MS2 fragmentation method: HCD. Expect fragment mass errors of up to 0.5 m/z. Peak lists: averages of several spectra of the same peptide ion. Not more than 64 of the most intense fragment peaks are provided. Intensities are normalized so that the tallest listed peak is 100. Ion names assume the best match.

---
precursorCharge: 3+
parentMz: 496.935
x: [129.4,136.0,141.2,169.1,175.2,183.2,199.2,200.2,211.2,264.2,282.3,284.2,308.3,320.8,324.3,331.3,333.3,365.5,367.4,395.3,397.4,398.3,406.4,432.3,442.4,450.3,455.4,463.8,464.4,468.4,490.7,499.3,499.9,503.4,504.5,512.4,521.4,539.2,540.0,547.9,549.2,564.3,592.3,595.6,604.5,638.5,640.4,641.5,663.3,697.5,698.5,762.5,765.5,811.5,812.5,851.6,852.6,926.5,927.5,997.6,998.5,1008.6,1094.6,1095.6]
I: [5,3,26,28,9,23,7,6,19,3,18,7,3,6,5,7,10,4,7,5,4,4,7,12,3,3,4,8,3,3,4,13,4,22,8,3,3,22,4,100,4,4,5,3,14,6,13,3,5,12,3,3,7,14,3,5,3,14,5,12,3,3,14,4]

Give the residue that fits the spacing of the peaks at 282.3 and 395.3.
The residue mass of leucine or isoleucine (L/I) is 113.1, which matches the gap of 113.0.

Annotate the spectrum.
175.2 = y1 +R; 333.3 = y3 +SA; 432.3 = y4 +V; 503.4 = y5 +A; 640.4 = y6 +H; 320.8 = y6++; 697.5 = y7 +G; 811.5 = y8 +N; 406.4 = y8++; 926.5 = y9 +D; 463.8 = y9++; 997.6 = y10 +A; 499.3 = y10++; 1094.6 = y11 +P; 547.9 = y11++; 604.5 = y12++ +I; 169.1 = b2 +AP; 282.3 = b3 +I; 395.3 = b4 +I; 264.2 = b3-H2O; 141.2 = a2; 367.4 = a4; 504.5 = y5 isotope; 641.5 = y6 isotope; 698.5 = y7 isotope; 812.5 = y8 isotope; 927.5 = y9 isotope; 998.5 = y10 isotope; 1095.6 = y11 isotope

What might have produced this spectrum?
APIIPADNGHAVSAR [firm]